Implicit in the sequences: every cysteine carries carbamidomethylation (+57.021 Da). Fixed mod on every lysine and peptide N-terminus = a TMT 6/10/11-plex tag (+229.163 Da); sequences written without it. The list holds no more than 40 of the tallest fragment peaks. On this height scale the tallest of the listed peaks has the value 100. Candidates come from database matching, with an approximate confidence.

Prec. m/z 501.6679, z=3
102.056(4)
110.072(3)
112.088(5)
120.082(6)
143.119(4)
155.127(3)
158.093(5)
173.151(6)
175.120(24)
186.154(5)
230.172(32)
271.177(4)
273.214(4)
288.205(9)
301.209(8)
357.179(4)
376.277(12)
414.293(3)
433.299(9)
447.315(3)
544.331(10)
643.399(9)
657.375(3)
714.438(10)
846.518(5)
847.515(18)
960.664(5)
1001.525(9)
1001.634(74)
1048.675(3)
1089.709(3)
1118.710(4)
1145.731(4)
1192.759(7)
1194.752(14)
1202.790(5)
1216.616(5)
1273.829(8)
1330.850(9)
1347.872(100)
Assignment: AIENLKK (good)
Modified residues: only the fixed ones
Precursor error: +1.2 ppm
Share of listed intensity explained: 17%
Backbone bonds with an ion: 5 of 6
Protein: 3-hydroxyacyl-CoA dehydrogenase/enoyl-CoA hydratase family protein (H16_A0461, Q0KEG0)
Residues: 51-57
Protein's organism: Cupriavidus necator
Order taken from the database: L5-K6
Peak identities:
Imm-E: 102.056
tag ion: 230.172
a1: 273.214
b1: 301.209
y1: 376.277
b2: 414.293
b4: 657.375
y4: 960.664
y5: 1089.709
y6: 1202.790

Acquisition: organism=Cupriavidus necator H16. Sample details: strain: H16; material: cells. Digestion: trypsin. Spectra from Q Exactive. The peak lists were processed by MaxQuant, which moves fragments of known charge to their 1+ m/z.